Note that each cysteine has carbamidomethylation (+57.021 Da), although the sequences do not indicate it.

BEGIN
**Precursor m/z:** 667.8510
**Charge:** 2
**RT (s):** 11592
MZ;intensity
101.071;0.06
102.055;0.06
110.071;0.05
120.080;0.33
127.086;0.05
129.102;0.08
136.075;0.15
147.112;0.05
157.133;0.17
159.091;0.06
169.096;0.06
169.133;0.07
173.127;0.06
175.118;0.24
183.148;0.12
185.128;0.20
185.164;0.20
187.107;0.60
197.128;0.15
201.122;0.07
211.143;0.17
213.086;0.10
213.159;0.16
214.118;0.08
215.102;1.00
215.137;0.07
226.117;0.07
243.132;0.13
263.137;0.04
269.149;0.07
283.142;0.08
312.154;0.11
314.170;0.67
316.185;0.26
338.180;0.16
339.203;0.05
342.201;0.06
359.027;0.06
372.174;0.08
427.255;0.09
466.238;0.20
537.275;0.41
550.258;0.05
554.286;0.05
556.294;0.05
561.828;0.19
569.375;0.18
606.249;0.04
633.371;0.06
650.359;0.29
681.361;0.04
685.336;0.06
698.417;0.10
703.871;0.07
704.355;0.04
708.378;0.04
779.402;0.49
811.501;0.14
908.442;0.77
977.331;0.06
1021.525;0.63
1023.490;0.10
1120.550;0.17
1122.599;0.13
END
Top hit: DVVLEEIAQYR (99%)
Molecular formula: C59H95N15O20 | Error: -0.2 ppm | Share of listed intensity explained: 65% | Backbone bonds with an ion: 9 of 10 | Observed mass: 1333.687 Da | Residues whose order the peaks leave open: D1-V2
Peak assignments: 101.07 is immonium Q | 102.06 is immonium E | 136.08 is immonium Y | 157.13 is internal-IA-CO | 175.12 is y1 | 185.13 is internal-IA | 185.16 is internal-VL-CO | 187.11 is a2 | 213.16 is internal-VL | 215.10 is b2 | 215.14 is internal-LE-CO | 243.13 is internal-LE | 314.17 is b3 | 338.18 is y2 | 342.20 is internal-VLE | 372.17 is internal-LEE | 427.26 is b4 | 466.24 is y3 | 537.28 is y4 | 556.29 is b5 | 650.36 is y5 | 685.34 is b6 | 779.40 is y6 | 908.44 is y7 | 1021.53 is y8

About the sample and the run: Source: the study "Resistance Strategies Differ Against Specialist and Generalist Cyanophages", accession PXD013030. Recorded for this sample: organism: Synechococcus; treatment: cyanophage infection. Digestion was done with trypsin. Measured on Q Exactive (HCD).